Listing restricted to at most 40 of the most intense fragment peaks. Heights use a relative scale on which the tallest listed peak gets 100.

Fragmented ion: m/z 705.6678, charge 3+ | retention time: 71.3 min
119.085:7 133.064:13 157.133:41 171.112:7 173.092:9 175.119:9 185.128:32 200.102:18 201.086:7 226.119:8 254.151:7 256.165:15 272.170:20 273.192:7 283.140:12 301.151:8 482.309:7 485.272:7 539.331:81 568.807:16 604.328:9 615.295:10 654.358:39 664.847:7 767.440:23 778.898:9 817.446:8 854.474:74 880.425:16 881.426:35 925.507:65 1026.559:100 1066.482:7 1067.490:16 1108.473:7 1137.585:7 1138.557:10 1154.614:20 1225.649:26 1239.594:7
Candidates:
1. AEAPHSSAVHDATEQFVYR (confidence 60%)
Precursor neutral mass: 2113.982 Da
Fragment ions:
a2	173.09
y1	175.12
b2	201.09
y16(3+)	615.30
Probably mixed in: ALAQTASLDGPLPR (2+, m/z 705.39): b2 185.13, b3 256.17, y2 272.17, y4 482.31, b5 485.27, y5 539.33, y6 654.36, y7 767.44, y8 854.47, y9 925.51, y10 1026.56, y11 1154.61, y12 1225.65

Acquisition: This one is from Mycobacterium tuberculosis H37Rv. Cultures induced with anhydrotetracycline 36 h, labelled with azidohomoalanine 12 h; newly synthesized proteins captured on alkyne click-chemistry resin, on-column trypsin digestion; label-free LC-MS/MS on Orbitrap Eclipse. Proteins were proteolysed with trypsin. Instrument for these spectra: Orbitrap Eclipse.